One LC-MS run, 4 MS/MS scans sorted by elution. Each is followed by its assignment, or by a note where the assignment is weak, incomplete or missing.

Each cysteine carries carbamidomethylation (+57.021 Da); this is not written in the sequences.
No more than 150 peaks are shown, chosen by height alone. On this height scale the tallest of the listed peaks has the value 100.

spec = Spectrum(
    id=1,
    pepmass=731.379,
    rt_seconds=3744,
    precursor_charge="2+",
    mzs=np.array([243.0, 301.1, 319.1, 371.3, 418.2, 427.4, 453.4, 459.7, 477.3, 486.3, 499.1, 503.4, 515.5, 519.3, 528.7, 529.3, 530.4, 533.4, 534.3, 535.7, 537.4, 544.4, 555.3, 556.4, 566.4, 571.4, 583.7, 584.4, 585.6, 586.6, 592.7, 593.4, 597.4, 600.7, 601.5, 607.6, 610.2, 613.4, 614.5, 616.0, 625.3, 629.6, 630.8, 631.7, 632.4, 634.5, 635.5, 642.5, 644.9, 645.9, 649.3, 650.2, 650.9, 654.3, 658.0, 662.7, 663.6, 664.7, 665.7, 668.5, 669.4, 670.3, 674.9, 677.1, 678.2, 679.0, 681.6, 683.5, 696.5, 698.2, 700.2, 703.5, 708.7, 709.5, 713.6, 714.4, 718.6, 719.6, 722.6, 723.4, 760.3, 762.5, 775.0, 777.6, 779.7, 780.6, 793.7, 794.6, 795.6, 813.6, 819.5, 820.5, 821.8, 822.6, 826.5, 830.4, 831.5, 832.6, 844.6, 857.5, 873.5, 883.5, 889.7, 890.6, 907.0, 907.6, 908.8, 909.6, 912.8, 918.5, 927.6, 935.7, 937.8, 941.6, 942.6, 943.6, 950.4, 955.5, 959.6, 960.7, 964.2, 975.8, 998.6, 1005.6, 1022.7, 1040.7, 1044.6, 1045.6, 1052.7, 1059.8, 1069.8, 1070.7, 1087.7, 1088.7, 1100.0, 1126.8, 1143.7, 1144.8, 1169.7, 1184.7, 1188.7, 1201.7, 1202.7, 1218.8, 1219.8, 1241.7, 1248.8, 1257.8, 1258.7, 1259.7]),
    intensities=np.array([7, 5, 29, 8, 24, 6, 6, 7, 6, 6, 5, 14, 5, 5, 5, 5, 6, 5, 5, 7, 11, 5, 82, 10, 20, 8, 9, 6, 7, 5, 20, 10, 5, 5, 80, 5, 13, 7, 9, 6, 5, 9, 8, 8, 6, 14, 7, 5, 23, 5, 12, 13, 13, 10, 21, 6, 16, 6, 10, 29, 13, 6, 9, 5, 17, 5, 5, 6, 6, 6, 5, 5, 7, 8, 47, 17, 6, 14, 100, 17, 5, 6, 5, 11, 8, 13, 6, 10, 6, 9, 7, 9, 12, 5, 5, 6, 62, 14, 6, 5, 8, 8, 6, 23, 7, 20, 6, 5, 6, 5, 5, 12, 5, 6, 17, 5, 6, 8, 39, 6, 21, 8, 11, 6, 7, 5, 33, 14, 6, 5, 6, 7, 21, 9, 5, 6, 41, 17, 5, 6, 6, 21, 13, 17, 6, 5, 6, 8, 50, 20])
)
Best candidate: FLNQQYIHVDGK, 99%
Explained intensity: 47%
Identified fragments:
722.6	precursor-H2O++
555.3	y5
601.5	y10++
831.5	y7
1258.7	b10
1143.7	b9
959.6	y8
1044.6	b8
668.5	y6
319.1	y3
418.2	y4
890.6	b7-NH3
1201.7	y10
658.0	y11++
1087.7	y9
1259.7	b10 isotope
907.6	b7
1144.8	b9 isotope
832.6	y7 isotope
503.4	b4
1045.6	b8 isotope
1202.7	y10 isotope
669.4	y6 isotope
537.4	y5-H2O
556.4	y5 isotope
794.6	b6
1088.7	y9 isotope
613.4	b5-H2O
486.3	b4-NH3
960.7	y8 isotope
908.8	b7 isotope
795.6	b6 isotope
941.6	y8-H2O
1241.7	b10-NH3

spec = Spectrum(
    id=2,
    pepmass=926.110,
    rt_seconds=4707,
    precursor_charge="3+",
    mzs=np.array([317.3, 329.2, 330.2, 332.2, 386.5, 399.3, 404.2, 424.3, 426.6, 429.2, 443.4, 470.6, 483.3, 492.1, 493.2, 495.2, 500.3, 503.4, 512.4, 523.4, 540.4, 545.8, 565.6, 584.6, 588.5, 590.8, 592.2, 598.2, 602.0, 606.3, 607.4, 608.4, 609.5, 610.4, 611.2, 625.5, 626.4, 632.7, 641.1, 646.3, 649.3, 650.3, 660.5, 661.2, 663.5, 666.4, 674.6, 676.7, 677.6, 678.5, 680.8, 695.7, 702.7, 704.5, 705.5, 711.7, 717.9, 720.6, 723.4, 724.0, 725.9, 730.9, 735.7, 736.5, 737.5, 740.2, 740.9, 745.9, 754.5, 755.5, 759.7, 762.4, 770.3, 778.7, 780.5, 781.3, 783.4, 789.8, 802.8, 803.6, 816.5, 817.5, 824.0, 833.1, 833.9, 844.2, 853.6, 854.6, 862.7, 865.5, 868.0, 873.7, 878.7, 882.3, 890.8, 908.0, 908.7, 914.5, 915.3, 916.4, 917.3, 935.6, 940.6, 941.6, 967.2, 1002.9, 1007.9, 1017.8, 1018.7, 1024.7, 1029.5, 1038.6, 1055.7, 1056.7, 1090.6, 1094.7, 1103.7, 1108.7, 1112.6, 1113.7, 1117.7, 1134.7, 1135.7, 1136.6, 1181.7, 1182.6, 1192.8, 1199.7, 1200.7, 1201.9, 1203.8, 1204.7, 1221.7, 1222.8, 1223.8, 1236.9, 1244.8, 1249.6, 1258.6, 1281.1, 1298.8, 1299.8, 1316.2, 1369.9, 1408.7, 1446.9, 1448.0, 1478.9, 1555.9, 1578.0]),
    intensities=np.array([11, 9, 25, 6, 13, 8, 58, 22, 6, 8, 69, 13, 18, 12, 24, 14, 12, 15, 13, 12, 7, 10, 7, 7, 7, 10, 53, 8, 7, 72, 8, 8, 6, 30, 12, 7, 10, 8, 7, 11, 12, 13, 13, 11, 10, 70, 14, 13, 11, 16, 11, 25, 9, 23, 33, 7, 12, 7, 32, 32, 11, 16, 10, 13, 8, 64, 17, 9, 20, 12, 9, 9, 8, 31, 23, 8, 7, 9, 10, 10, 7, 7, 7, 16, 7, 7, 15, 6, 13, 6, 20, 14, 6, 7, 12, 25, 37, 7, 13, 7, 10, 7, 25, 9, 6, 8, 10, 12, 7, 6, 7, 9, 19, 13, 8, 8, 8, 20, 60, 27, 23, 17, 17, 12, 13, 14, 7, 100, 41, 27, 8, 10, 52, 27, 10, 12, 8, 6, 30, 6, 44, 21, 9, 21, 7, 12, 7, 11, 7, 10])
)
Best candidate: SAQEQGKDYTIWAVSGDSVQNHIDK, 99%
Explained intensity: 31%
Identified fragments:
1199.7	y11
740.2	b13++
1112.6	y10
1221.7	b11
1298.8	y12
1200.7	y11 isotope
778.7	y14++
1222.8	b11 isotope
1113.7	y10 isotope
940.6	y8
704.5	b12++
1299.8	y12 isotope
754.5	y6
1055.7	y9
833.1	b15++
853.6	y7
1182.6	y11-NH3
512.4	y4
1056.7	y9 isotope
736.5	y6-H2O
755.5	y6 isotope
1578.0	b14
626.4	y5
941.6	y8 isotope
1038.6	y9-NH3
1090.6	b10-H2O
608.4	y5-H2O
399.3	b4-NH3
824.0	b15-H2O++
1192.8	b22-H2O++
1555.9	y14
967.2	y17++
1024.7	y18++
854.6	y7 isotope

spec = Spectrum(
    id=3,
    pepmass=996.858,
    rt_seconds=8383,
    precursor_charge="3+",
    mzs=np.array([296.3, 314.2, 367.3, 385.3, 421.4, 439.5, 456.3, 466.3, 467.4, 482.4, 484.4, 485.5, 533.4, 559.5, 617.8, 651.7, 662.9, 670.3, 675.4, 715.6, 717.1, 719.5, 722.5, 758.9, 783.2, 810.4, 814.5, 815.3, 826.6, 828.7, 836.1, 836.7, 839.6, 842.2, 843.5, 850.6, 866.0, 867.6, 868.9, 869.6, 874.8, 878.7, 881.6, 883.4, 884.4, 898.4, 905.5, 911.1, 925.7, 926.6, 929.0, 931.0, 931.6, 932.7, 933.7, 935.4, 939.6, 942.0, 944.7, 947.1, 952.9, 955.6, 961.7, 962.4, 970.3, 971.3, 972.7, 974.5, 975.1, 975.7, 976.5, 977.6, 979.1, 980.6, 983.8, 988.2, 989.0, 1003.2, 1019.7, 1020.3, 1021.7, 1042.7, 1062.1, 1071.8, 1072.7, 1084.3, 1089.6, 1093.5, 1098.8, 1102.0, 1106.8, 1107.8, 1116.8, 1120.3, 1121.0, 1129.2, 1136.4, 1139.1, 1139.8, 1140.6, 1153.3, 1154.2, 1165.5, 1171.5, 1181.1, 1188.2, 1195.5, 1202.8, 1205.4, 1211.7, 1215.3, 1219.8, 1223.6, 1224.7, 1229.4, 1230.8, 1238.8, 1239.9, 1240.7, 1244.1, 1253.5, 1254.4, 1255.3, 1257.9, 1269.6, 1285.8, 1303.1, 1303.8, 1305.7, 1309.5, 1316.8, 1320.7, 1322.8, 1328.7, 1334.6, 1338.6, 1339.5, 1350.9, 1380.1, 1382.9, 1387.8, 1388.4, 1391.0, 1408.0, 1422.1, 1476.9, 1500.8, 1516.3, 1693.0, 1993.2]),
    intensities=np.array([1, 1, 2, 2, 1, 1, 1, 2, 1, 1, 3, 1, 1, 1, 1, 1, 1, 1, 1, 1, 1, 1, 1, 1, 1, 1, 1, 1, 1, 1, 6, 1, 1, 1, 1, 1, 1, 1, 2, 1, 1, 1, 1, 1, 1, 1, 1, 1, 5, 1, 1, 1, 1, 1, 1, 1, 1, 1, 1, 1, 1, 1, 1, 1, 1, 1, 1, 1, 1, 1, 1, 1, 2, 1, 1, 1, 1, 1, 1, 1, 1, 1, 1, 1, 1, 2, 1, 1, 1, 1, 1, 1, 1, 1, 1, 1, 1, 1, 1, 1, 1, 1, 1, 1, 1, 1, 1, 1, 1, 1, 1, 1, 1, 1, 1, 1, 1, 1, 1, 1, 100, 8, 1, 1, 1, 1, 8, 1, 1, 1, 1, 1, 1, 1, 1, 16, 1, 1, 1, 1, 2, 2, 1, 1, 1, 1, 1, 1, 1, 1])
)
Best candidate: TLVAVPQLEWSTIISYEEDKATLPER, 60%
Identified fragments:
1253.5	y21++
1338.6	y23++
1303.1	y22++
836.1	y21+++
925.7	y24+++
484.4	b5
1387.8	y24++
485.5	b5 isotope

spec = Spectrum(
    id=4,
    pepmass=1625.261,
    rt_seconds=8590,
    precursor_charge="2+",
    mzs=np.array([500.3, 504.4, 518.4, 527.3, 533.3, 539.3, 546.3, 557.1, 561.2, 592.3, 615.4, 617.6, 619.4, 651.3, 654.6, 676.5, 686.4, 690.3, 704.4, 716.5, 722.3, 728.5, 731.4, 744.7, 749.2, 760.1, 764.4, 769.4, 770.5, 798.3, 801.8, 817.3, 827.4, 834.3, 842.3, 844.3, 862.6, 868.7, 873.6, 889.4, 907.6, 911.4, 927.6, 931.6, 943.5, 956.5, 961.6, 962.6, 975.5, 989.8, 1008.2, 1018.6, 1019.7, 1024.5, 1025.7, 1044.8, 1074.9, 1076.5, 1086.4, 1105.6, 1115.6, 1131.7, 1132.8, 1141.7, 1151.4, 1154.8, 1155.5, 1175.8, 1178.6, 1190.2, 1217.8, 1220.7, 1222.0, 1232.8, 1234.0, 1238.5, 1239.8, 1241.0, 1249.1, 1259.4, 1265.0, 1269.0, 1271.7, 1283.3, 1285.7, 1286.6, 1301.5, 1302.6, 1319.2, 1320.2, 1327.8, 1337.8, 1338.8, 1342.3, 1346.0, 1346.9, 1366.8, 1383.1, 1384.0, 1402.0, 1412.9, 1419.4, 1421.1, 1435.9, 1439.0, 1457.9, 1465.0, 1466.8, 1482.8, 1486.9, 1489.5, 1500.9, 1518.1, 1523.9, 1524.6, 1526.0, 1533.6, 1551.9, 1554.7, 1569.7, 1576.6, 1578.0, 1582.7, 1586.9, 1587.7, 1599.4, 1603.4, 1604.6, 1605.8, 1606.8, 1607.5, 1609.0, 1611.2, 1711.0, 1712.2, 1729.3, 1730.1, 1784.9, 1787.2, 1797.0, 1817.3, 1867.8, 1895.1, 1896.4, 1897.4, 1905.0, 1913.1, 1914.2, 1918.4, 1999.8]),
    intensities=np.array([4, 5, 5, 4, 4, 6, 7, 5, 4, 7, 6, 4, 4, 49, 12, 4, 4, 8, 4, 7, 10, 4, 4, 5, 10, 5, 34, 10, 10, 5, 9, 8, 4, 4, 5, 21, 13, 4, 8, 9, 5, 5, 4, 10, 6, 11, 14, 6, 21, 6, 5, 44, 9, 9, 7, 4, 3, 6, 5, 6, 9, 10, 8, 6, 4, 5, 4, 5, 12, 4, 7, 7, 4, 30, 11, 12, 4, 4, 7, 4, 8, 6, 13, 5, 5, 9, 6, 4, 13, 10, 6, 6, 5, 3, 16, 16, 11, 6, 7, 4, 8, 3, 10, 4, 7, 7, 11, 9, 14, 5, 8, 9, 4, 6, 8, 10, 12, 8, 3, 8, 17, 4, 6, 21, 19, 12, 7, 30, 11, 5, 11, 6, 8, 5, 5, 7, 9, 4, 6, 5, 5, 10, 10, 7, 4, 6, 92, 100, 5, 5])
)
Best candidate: VDTQSDESVDTCPSTPGQLTLGNMLVDELK, 90%
Explained intensity: 28%
Identified fragments:
1914.2	y18 isotope
1913.1	y18
1018.6	y9
1232.8	y11
961.6	y8 or b9
862.6	b8
1605.8	b15-NH3
1234.0	y11 isotope
1131.7	y10
1895.1	y18-H2O
1019.7	y9 isotope
1132.8	y10 isotope
716.5	y6
1337.8	b12
1905.0	b18
943.5	b9-H2O
1338.8	b12 isotope
1606.8	b15-NH3 isotope
504.4	y4
1712.2	y16-H2O isotope
1711.0	y16-H2O

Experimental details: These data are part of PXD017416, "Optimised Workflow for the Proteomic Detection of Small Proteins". Source species: Bacillus subtilis subsp. subtilis str. 168. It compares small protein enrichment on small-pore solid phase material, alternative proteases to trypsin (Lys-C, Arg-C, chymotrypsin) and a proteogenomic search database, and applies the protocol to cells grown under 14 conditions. Sample conditions: strain: 168 trp+; material: cells; extract: trypsin digest; method: LTQ Orbitrap Elite, CID. Enzyme used for proteolysis: trypsin. MS/MS fragmentation: CID. The fragment scans are low resolution (about ±0.5 m/z).